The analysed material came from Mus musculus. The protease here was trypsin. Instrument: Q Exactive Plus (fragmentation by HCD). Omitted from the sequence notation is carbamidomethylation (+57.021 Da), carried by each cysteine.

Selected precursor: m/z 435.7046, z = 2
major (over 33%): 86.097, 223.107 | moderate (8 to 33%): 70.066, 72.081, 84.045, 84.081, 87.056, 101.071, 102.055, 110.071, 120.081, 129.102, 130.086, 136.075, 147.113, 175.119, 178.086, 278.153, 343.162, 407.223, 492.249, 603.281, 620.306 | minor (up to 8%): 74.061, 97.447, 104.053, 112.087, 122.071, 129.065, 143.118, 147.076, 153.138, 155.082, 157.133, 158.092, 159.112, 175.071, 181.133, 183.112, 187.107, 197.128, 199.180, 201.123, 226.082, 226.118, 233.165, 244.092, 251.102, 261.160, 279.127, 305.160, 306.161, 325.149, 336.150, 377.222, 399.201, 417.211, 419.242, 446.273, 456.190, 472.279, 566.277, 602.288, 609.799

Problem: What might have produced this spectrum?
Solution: SYQDVMK
Reliability: 99%

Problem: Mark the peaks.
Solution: 147.113 = y1; 278.153 = y2; 377.222 = y3; 492.249 = y4; 620.306 = y5; 251.102 = b2; 129.102 = y1-18; 130.086 = y1-17; 603.281 = y5-17; 223.107 = a2; 244.092 = internal QD; 343.162 = internal QDV; 72.081 = V immonium; 84.045 = Q-17 immonium; 84.081 = K-17 immonium; 101.071 = Q immonium; 104.053 = M immonium; 136.075 = Y immonium